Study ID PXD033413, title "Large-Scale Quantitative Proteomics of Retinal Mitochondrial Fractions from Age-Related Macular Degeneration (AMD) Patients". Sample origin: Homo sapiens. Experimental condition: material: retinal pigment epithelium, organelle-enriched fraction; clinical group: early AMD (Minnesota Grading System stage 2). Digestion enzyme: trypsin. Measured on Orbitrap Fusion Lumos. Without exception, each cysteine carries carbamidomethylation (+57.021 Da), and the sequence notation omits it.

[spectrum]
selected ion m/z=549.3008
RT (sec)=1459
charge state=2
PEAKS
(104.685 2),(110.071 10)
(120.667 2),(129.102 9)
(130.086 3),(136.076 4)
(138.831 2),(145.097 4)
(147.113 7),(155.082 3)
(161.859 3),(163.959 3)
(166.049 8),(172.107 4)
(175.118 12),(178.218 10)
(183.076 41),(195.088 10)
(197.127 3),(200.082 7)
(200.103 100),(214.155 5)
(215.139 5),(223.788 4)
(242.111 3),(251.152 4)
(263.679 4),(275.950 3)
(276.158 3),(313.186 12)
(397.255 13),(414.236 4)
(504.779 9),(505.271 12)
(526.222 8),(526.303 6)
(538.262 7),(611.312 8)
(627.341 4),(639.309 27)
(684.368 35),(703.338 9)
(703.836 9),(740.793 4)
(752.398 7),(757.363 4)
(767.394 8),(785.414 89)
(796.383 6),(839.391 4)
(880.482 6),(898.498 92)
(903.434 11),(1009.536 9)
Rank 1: AQITGTEHLK
How sure: 0.99
Precursor mass error: -0.6 ppm
Organism: Homo sapiens
Observed mass: 1096.587 Da
Peptide ends: one end was not made by the enzyme
Order taken from the database: A1-Q2, H8-L9
Assignments: 110.071 (imm(H)), 129.102 (y1-18), 130.086 (y1-17), 147.113 (y1), 172.107 (a2), 183.076 (b2-17), 197.127 (internal-IT-18), 200.103 (b2), 215.139 (internal-IT), 251.152 (internal-HL), 313.186 (b3), 397.255 (y3), 414.236 (b4), 504.779 (y9-18^2+), 505.271 (y9-17^2+), 526.303 (y4), 627.341 (y5), 684.368 (y6), 785.414 (y7), 880.482 (y8-18), 898.498 (y8), 1009.536 (y9-17)